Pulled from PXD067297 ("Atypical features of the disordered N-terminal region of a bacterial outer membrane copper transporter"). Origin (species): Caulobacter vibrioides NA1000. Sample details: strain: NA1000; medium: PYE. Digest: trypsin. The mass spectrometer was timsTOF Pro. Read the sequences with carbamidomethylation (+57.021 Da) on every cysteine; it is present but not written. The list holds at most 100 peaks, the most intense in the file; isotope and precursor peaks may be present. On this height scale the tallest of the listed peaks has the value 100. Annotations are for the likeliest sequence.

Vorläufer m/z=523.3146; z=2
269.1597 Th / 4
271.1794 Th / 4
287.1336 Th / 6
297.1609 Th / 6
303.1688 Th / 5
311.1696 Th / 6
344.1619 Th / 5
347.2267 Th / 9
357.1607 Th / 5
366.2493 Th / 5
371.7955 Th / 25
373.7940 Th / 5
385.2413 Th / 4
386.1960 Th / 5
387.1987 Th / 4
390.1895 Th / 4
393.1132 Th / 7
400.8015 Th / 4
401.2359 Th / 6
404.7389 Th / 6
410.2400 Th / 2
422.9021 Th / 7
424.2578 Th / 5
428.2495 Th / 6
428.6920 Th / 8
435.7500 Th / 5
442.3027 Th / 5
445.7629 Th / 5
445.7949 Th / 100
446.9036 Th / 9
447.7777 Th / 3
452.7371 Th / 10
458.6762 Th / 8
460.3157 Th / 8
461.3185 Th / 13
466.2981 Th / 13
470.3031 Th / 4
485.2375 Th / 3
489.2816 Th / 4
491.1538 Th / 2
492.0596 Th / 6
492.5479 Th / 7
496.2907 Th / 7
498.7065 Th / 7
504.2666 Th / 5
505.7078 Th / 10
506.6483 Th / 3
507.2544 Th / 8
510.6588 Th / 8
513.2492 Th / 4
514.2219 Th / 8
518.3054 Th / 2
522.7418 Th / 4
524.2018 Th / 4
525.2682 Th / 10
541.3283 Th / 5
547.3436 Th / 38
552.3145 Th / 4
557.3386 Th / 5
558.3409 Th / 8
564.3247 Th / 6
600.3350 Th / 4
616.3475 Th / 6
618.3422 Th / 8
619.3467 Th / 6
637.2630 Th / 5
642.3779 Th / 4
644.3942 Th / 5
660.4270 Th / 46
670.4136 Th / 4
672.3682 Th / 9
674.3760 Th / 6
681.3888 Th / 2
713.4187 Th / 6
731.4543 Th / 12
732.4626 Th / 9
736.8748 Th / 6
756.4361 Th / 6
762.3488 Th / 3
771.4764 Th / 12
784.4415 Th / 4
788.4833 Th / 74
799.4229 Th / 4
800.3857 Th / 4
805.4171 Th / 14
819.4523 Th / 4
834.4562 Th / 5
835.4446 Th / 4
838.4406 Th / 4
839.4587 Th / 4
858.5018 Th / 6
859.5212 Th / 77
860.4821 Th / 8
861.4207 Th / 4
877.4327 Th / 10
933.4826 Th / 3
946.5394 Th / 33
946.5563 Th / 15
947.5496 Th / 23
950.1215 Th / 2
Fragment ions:
- y3, 347.2267
- y4, 460.3157
- y5, 547.3436
- y6, 660.4270
- y7, 731.4543
- y8, 788.4833
- y9, 859.5212
- y10, 946.5563
- b5, 386.1960
- y4-18, 442.3027
- b8-18, 681.3888
- internal-SAGA, 287.1336
- internal-AISI, 385.2413
- internal-SIVT, 401.2359
- y7+i, 732.4626
Peptide matches:
- VSAGAISIVTK (secure)
Mass error: -3.1 ppm
Matched intensity: 33%
Peptide ends: one end was not made by the enzyme
Order not fixed by the main ion series: V9-K11